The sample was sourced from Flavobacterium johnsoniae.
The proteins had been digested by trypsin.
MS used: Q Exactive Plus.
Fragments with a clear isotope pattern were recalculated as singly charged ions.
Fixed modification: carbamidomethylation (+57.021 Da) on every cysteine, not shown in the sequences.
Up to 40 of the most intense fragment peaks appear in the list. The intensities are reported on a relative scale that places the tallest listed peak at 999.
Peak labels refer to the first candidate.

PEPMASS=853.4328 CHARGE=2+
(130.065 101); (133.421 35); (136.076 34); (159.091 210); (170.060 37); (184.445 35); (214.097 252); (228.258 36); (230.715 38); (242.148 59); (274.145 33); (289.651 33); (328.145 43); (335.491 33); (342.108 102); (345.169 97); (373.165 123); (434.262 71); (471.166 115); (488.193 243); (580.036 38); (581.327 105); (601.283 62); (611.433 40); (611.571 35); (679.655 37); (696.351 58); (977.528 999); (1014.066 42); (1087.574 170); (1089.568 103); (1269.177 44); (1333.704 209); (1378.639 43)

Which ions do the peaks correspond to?
159.091	imm W
242.148	IQ internal
345.169	a2
373.165	b2
434.262	y4
488.193	b3
581.327	y5
601.283	b4
696.351	y6
977.528	y9
1087.574	y10-H2O
1333.704	y12

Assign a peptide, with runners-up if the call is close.
* WWDIQPAIDFSSIK | near certain, 99%